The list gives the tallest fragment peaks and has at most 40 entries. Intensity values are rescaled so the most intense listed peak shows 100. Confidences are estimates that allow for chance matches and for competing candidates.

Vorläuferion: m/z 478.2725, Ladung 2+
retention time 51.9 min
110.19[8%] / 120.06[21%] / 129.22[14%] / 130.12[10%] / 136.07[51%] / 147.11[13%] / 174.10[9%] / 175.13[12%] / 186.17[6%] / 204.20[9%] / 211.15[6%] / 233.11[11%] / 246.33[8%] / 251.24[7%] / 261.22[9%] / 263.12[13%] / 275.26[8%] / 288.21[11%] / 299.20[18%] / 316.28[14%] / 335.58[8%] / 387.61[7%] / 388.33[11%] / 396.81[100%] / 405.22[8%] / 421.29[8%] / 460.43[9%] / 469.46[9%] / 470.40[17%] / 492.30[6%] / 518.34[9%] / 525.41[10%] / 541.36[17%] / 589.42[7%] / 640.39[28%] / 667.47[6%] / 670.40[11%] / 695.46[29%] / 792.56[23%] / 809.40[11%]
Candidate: YPGLHLAGK (high, 99%)
Mods: none
Theoretical neutral mass: 954.5287 Da
Error: +1.8 ppm
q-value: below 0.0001
Order not shown by the fragments: G3-L4
Explained peaks: immonium H = 110.19 | y1+ = 147.11 | y2-H2O+ = 186.17 | y2+ = 204.20 | a2+ = 233.11 | b2+ = 261.22 | y3+ = 275.26 | y4+ = 388.33 | y8++ = 396.81 | prec-H2O++ = 469.46 | y5+ = 525.41 | y7+ = 695.46 | y8+ = 792.56 | b8+ = 809.40

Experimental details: Cleaved with trypsin. Instrument for these spectra: Orbitrap Fusion Lumos. Fragment masses are of low resolution, good to about 0.5 m/z.